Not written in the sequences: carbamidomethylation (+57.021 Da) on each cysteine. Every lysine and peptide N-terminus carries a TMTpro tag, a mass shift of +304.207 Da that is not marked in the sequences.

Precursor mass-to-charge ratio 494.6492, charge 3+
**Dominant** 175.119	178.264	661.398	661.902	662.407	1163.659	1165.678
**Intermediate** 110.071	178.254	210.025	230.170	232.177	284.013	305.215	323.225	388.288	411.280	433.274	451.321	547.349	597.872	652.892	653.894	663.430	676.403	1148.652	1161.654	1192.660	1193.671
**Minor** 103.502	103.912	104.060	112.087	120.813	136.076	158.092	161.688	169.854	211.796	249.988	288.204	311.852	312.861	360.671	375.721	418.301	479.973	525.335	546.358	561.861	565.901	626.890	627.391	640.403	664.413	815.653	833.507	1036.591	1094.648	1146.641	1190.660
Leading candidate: QIDKTLR
How sure: fairly confident
Modifications: only the fixed ones | Calculated monoisotopic mass: 1480.9223 Da | Share of listed intensity explained: 14% | Cleavages seen: 6 of 6 | Source protein: Titin (Ttn, A2ASS6) | Protein's organism: Mus musculus | Neutral mass: 1480.926 Da | Stretches of unproven order: none
Fragment ions: Imm-R-NH3 (112.087); y1-NH3 (158.092); y1 (175.119); y2 (288.204); intact tag (305.215); y4 2+ (411.280); b1 (433.274); y6 2+ (525.335); b2 (546.358); b4 2+ (547.349); b5 2+ (597.872)

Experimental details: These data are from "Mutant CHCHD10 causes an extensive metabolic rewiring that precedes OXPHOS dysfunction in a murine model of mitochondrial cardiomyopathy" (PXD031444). This sample is of Mus musculus origin. Protease for the digest: trypsin. Fragment spectra were generated by HCD and measured on Orbitrap Fusion Lumos.